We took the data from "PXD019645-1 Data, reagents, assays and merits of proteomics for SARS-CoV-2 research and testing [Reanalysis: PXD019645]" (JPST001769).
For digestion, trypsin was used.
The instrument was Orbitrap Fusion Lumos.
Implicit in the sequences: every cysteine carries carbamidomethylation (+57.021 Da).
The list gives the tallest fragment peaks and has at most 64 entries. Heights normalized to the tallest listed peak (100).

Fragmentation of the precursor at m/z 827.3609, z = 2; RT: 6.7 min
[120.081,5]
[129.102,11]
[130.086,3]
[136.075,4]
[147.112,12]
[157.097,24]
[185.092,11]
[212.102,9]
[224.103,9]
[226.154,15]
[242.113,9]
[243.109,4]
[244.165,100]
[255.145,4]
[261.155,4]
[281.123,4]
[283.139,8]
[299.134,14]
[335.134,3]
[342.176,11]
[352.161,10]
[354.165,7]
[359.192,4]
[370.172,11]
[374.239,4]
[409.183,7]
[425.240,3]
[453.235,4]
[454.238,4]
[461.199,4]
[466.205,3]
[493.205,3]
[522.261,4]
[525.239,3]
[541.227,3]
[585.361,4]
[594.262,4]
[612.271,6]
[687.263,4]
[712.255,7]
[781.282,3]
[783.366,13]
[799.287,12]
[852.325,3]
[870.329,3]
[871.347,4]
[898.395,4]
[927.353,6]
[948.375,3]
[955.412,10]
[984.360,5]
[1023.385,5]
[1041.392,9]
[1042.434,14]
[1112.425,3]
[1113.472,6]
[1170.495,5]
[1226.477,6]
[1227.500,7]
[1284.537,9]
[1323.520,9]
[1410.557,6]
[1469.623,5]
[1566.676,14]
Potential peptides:
1. SPGGAGGGASGDGGFYDPK [0.99]
Modifications: none | Monoisotopic mass: 1652.7067 Da | Error: +0.3 ppm | Explained intensity: 73% | Cleavages seen: 14 of 18 | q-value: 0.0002
Annotation: 147.112 (y1 +K), 244.165 (y2 +P), 359.192 (y3 +D), 783.366 (y7), 898.395 (y8 +D), 955.412 (y9 +G), 1042.434 (y10 +S), 1113.472 (y11 +A), 1170.495 (y12 +G), 1284.537 (y14 +GG), 1469.623 (y17 +GGA), 1566.676 (y18 +P), 185.092 (b2 +SP), 242.113 (b3 +G), 299.134 (b4 +G), 370.172 (b5 +A), 612.271 (b9), 871.347 (b12 +SGD), 1410.557 (b17), 129.102 (y1-H2O), 130.086 (y1-NH3), 226.154 (y2-H2O), 224.103 (b3-H2O), 281.123 (b4-H2O), 352.161 (b5-H2O), 409.183 (b6-H2O), 466.205 (b7-H2O), 594.262 (b9-H2O), 157.097 (a2), 342.176 (a5), 212.102 (internal PGG), 243.109 (internal GGAG), 283.139 (internal PGGA), 120.081 (immonium F), 136.075 (immonium Y)